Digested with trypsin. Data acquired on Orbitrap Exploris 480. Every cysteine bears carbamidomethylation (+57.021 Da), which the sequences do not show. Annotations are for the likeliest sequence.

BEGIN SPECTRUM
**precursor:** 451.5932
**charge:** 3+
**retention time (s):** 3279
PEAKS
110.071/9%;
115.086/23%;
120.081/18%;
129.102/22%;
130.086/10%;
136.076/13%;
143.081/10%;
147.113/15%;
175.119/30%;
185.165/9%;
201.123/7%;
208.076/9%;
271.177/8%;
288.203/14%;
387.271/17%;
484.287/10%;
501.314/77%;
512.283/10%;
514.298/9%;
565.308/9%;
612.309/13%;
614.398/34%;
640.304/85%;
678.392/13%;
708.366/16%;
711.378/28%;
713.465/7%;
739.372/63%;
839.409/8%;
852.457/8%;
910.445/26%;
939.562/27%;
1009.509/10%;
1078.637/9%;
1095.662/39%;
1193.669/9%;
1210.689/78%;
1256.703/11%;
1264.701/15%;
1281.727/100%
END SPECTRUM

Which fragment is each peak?
115.086: a2+
143.081: b2+
175.119: y1+
271.177: y2-NH3+
288.203: y2+
387.271: y3+
484.287: y4-NH3+
501.314: y4+
612.309: a6+
614.398: y5+
640.304: b6+
711.378: a7+
713.465: y6+
739.372: b7+
852.457: b8+
939.562: y8+
1078.637: y9-NH3+
1095.662: y9+
1193.669: y10-NH3+
1210.689: y10+
1264.701: y11-NH3+
1281.727: y11+

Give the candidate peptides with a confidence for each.
AADRPEVLNVIR, 99%

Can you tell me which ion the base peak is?
The peak at m/z 1281.727 is y11+: the last 11 residues (ADRPEVLNVIR), charge 1+.